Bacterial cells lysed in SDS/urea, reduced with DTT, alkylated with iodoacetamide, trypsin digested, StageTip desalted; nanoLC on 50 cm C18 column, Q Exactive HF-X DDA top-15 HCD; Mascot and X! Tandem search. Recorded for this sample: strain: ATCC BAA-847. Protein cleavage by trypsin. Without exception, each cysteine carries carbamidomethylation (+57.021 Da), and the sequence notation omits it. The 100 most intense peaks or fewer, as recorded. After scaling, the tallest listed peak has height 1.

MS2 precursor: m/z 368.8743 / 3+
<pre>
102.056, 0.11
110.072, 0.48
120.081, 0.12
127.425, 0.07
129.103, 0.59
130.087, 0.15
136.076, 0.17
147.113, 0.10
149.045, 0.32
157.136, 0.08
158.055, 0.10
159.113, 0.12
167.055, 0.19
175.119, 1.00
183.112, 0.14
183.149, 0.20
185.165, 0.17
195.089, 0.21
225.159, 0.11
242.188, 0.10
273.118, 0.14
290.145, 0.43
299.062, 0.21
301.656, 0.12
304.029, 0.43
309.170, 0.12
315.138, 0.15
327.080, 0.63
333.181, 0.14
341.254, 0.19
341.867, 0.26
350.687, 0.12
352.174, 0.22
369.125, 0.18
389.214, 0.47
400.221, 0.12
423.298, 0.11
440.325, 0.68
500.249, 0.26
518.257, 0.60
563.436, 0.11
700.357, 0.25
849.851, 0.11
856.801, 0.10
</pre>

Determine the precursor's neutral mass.
By the relation M = (m/z − 1.00728) × 3, M is 1103.601 Da.

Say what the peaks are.
y1 (175.119), y2 (290.145), y3 (389.214), y4 (518.257), b2 (242.188), b3 (341.254), b4 (440.325), y2-NH3 (273.118), y4-H2O (500.249), b2-NH3 (225.159), b4-NH3 (423.298), imm(E) (102.056)

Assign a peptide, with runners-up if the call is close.
KLVVM[Oxidation]EVDR [high]

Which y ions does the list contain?
y1, y2, y3 and y4.

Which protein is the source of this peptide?
UDP-N-acetylmuramoyl-L-alanyl-D-glutamate--2,6-diaminopimelate ligase (murE, A0ABN0BB76), residues 407 to 415.

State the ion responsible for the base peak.
Peak m/z 175.119 -> y1: the last residue (R), charge 1+.

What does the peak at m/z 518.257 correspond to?
Ion y4 is the peak at m/z 518.257: the last 4 residues (EVDR), charge 1+.